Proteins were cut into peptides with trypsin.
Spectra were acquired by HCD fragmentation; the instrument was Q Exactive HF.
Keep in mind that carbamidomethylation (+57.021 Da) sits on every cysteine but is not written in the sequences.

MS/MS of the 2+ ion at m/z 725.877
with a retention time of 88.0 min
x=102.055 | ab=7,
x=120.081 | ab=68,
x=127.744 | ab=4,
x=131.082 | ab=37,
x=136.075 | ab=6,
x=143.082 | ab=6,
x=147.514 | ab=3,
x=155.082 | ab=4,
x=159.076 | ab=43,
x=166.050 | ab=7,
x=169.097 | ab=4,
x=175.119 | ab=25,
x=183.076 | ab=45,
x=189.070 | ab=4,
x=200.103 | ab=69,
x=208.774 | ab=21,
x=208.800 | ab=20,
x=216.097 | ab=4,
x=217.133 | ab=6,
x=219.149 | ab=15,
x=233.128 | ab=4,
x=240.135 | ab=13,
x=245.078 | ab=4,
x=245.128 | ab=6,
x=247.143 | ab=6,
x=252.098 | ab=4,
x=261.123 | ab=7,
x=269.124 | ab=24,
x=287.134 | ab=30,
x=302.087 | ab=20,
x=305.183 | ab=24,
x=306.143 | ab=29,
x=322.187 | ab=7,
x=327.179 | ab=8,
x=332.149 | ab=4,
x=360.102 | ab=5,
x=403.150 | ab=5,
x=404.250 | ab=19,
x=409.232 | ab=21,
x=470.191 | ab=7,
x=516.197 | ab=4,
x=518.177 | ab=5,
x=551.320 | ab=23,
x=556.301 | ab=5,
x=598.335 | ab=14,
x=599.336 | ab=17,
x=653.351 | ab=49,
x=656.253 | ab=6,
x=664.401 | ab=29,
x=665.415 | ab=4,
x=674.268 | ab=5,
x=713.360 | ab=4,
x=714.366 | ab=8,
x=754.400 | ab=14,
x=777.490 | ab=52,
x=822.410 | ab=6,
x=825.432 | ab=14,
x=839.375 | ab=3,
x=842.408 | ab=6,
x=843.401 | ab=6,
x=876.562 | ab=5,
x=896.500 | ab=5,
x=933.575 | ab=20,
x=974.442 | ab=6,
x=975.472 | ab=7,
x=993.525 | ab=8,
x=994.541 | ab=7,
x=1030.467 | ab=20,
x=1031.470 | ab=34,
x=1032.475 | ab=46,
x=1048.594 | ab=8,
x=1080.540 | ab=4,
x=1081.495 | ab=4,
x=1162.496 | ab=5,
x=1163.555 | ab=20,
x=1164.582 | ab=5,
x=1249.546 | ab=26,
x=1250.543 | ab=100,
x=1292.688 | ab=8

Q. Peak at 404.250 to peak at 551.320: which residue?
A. Here the gap is 147.070, a match for phenylalanine (F) with its residue mass of 147.068.

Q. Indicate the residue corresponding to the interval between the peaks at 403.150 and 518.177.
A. The spacing comes out at 115.027. That corresponds to asparagine (N) with deamidation, residue mass 115.027.

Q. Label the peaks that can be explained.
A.
305.183: y3
404.250: y4
551.320: y5
664.401: y6
777.490: y7
876.562: y8
933.575: y9
1048.594: y10
1292.688: y12
159.076: b2
403.150: b4
518.177: b5
674.268: b7
656.253: b7-H2O
1030.467: b10-NH3
131.082: a2
360.102: internal-EDN(+0.98)
102.055: immonium E
120.081: immonium F

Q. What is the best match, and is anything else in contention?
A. SAEDN(+0.98)GVILFVGTK (very high)

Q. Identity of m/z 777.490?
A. For m/z 777.490, the assignment is y7: the last 7 residues (ILFVGTK), charge 1+.

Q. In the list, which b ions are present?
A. b2, b4, b5 and b7.

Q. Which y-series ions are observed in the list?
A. y3, y4, y5, y6, y7, y8, y9, y10 and y12.